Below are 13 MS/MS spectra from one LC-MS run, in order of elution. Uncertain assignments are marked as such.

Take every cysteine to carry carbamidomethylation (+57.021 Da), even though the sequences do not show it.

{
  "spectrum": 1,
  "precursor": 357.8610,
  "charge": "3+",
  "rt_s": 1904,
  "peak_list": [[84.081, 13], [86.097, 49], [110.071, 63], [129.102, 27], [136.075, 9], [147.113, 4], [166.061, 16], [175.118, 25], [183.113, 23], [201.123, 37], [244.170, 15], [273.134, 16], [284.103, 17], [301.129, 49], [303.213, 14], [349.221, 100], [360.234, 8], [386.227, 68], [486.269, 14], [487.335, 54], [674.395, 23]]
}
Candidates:
* YHPGGSLGRK, 99%
Peaks accounted for: 84.08 is imm(K-NH3) | 86.10 is imm(L/I) | 110.07 is imm(H) | 129.10 is y1-H2O | 136.08 is imm(Y) | 147.11 is y1 | 183.11 is internal SL-H2O | 201.12 is internal SL | 273.13 is a2 | 301.13 is b2 | 303.21 is y2 | 360.23 is y3 | 386.23 is y8^2 | 674.40 is y7

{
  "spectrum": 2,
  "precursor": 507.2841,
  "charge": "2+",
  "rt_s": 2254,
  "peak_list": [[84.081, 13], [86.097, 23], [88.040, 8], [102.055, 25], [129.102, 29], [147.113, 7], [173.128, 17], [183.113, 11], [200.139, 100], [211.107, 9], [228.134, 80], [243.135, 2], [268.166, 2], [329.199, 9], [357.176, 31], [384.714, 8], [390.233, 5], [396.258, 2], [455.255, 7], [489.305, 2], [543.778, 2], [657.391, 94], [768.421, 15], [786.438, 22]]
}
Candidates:
* NLEPAVKDK, 99%
Peaks accounted for: 84.08 is imm(K-NH3) | 86.10 is imm(L/I) | 88.04 is imm(D) | 102.06 is imm(E) | 129.10 is y1-H2O | 147.11 is y1 | 200.14 is a2 | 211.11 is b2-NH3 | 228.13 is b2 | 243.14 is internal LE | 268.17 is internal PAV | 329.20 is y6^2 | 357.18 is b3 | 384.71 is y7-H2O^2 | 390.23 is y3 | 396.26 is internal PAVK | 489.31 is y4 | 657.39 is y6 | 768.42 is y7-H2O | 786.44 is y7

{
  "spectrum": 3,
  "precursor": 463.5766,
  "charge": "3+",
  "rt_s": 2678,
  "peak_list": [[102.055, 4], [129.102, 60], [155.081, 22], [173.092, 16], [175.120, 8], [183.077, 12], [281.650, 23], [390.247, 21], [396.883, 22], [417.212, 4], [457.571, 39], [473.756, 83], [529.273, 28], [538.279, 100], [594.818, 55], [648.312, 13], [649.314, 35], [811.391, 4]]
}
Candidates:
* EALELRDGDKSR, 99%
Peaks accounted for: 102.06 is a1 | 173.09 is a2 | 175.12 is y1 | 183.08 is b2-H2O | 281.65 is y5^2 | 390.25 is y3 | 396.88 is y10^3 | 417.21 is y7^2 | 457.57 is precursor-H2O^3 | 473.76 is y8^2 | 529.27 is y9-H2O^2 | 538.28 is y9^2 | 594.82 is y10^2

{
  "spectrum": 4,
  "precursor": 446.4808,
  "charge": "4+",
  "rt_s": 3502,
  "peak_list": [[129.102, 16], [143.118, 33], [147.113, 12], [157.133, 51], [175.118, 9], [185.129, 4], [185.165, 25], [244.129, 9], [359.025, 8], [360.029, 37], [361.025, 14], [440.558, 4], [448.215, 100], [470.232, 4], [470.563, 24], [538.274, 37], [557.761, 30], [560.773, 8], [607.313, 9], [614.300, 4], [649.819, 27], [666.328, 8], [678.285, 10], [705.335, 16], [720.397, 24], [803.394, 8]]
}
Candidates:
* SGVIQAISSHHQPHER, 99%
Peaks accounted for: 175.12 is y1 | 244.13 is b3 | 538.27 is y4 | 557.76 is y9^2 | 614.30 is y10^2 | 649.82 is y11^2 | 666.33 is y5 | 705.34 is y12-NH3^2 | 803.39 is y6

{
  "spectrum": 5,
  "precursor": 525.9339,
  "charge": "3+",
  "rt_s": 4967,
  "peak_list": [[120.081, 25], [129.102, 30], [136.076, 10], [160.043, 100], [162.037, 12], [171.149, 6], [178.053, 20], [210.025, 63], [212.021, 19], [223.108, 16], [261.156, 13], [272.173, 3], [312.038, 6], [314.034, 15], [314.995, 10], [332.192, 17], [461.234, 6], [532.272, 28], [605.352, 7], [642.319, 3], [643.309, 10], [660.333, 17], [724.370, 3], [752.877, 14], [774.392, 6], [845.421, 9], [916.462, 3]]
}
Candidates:
* AGFDRLNAAQAEAGGK, 99%
Peaks accounted for: 120.08 is imm(F) | 129.10 is y1-H2O | 261.16 is y3 | 332.19 is y4 | 461.23 is y5 | 532.27 is y6 | 642.32 is y7-H2O | 643.31 is b6-NH3 | 660.33 is y7 | 724.37 is y14^2 | 752.88 is y15^2 | 774.39 is b7 | 845.42 is b8 | 916.46 is b9

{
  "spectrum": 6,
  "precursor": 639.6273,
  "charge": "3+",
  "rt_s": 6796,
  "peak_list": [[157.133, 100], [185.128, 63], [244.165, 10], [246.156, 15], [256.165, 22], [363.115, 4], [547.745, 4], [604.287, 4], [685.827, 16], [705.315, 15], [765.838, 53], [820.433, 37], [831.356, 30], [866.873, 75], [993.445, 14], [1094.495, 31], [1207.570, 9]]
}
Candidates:
* ALAMCYLTCKNESEAR, 99%
Peaks accounted for: 157.13 is a2 | 185.13 is b2 | 246.16 is y2 | 256.17 is b3 | 363.12 is internal AMC | 547.75 is y9^2 | 604.29 is y10^2 | 685.83 is y11^2 | 705.32 is y6 | 765.84 is y12^2 | 831.36 is y13^2 | 866.87 is y14^2 | 993.45 is y8 | 1094.50 is y9 | 1207.57 is y10

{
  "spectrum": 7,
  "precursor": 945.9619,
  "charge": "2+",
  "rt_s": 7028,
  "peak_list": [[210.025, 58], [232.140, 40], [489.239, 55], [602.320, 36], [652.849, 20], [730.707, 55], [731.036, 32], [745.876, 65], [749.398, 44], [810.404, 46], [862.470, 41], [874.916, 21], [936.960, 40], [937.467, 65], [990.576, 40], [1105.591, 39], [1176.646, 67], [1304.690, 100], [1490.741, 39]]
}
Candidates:
* AAEEGEGAADKLFIQEGR, 99%
Peaks accounted for: 232.14 is y2 | 489.24 is y4 | 602.32 is y5 | 652.85 is y12^2 | 745.88 is y14^2 | 749.40 is y6 | 810.40 is y15^2 | 862.47 is y7 | 874.92 is y16^2 | 936.96 is precursor-H2O^2 | 937.47 is precursor-NH3^2 | 990.58 is y8 | 1105.59 is y9 | 1176.65 is y10 | 1304.69 is y12 | 1490.74 is y14

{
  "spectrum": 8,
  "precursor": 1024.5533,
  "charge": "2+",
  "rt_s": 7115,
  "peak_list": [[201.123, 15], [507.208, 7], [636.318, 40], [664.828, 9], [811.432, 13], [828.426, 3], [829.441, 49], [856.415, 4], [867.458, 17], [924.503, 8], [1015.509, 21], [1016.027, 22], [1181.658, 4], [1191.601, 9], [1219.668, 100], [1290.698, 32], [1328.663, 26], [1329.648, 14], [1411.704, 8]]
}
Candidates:
* TVINSDKAPAAIGTYSQAIK, 60%
Peaks accounted for: 201.12 is b2 | 811.43 is b8-H2O | 829.44 is b8 | 867.46 is y8 | 924.50 is y18^2 | 1016.03 is precursor-NH3^2 | 1181.66 is b12 | 1219.67 is y12 | 1290.70 is y13

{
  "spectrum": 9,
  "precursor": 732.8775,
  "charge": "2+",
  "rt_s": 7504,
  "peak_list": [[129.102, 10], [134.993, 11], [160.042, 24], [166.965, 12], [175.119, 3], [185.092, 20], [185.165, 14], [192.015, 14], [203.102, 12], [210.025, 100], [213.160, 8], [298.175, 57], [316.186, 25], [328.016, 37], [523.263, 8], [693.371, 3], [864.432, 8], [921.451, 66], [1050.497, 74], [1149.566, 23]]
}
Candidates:
* TTLVEGGNGLSNFR, 99%
Peaks accounted for: 175.12 is y1 | 185.09 is b2-H2O | 185.17 is internal LV-CO | 203.10 is b2 | 213.16 is internal LV | 298.18 is b3-H2O | 316.19 is b3 | 523.26 is y4 | 693.37 is y6 | 864.43 is y8 | 921.45 is y9 | 1050.50 is y10 | 1149.57 is y11

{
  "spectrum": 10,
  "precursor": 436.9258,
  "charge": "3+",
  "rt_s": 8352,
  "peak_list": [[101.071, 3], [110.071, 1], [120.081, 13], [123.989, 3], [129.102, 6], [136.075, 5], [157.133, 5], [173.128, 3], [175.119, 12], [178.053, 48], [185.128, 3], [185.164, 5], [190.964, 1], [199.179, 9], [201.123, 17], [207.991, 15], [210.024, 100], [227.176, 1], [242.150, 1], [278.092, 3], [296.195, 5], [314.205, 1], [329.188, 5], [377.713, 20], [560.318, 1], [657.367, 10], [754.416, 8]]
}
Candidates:
* LSLLQPPNATVR, 99%
Peaks accounted for: 101.07 is imm(Q) | 173.13 is a2 | 175.12 is y1 | 201.12 is b2 | 296.20 is b3-H2O | 314.21 is b3 | 329.19 is y6^2 | 377.71 is y7^2 | 560.32 is y5 | 657.37 is y6 | 754.42 is y7

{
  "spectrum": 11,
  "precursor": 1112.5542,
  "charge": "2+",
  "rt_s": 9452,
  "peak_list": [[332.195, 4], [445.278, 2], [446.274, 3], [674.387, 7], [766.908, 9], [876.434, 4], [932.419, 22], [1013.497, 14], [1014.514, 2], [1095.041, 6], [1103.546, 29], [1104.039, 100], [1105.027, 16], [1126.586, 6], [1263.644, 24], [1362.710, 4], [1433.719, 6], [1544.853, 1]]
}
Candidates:
* QVGEYDVAVHLHSDVEATVR, 90%
Peaks accounted for: 446.27 is y4 | 674.39 is y6 | 766.91 is y14^2 | 876.43 is y8 | 1013.50 is y9 | 1103.55 is precursor-H2O^2 | 1104.04 is precursor-NH3^2 | 1126.59 is y10 | 1263.64 is y11 | 1362.71 is y12

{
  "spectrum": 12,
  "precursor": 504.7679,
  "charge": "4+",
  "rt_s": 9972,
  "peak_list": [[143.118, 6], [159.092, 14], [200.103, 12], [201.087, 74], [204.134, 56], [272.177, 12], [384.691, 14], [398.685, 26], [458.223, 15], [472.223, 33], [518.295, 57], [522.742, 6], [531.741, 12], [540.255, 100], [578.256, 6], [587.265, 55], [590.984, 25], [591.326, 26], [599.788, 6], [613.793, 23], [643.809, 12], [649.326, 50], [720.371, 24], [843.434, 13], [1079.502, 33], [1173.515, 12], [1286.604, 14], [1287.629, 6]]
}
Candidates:
* MGHRQWFTEIKITGIQA, 90%
Peaks accounted for: 159.09 is imm(W) | 200.10 is y2-H2O | 201.09 is y2-NH3 | 398.69 is b6^2 | 472.22 is b7^2 | 522.74 is b8^2 | 578.26 is b9-H2O^2 | 587.27 is b9^2 | 643.81 is b10^2 | 843.43 is b14^2 | 1173.52 is b9 | 1286.60 is b10

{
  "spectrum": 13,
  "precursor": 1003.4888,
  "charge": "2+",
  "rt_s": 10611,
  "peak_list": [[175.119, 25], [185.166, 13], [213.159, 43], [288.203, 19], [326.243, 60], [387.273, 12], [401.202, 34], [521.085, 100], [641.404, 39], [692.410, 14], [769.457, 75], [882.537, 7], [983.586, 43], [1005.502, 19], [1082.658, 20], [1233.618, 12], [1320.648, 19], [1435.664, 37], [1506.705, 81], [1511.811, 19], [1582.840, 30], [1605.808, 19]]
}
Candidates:
* LSAEVADSDLDNM[+15.9949]LEVLR, 99%
Peaks accounted for: 175.12 is y1 | 288.20 is y2 | 387.27 is y3 | 401.20 is b4 | 1005.50 is y8 | 1233.62 is y10 | 1320.65 is y11 | 1435.66 is y12 | 1506.71 is y13

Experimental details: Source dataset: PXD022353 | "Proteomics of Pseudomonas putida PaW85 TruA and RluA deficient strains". Species of origin: Pseudomonas putida KT2440. Conditions of this sample: strain: PaW85 (KT2440 isogenic); material: whole cells; genotype: truA deletion; medium: M9 glucose + casamino acids; time: mid-log phase. Cleavage enzyme: trypsin. Mass spectrometer used: LTQ Orbitrap XL.